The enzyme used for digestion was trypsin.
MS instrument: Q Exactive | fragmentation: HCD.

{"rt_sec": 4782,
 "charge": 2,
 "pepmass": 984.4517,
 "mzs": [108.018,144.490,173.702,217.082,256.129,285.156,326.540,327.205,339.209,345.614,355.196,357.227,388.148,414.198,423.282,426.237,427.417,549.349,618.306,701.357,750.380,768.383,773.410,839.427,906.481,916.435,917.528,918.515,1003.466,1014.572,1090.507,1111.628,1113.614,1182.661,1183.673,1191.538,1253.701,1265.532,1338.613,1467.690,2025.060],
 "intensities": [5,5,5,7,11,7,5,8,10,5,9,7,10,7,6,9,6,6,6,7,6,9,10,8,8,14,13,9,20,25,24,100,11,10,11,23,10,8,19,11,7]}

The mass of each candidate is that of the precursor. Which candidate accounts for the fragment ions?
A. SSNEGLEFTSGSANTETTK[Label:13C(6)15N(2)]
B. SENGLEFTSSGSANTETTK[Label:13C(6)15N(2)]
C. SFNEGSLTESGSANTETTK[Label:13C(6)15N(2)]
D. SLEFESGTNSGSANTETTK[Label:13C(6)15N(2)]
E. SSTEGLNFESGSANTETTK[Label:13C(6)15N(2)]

B - SENGLEFTSSGSANTETTK[Label:13C(6)15N(2)]. For the b and y ions, the match counts are 4 for A, 10 for B, 4 for C, 4 for D and 4 for E.

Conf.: 0.99
Fragment ions:
y3+	357.227
y6+	701.357
y9+	916.435
y10+	1003.466
y11+	1090.507
y12+	1191.538
y13+	1338.613
y14+	1467.690
b2+	217.082
b4+	388.148
y3-H2O+	339.209
int. NGL	285.156
int. ENGL	414.198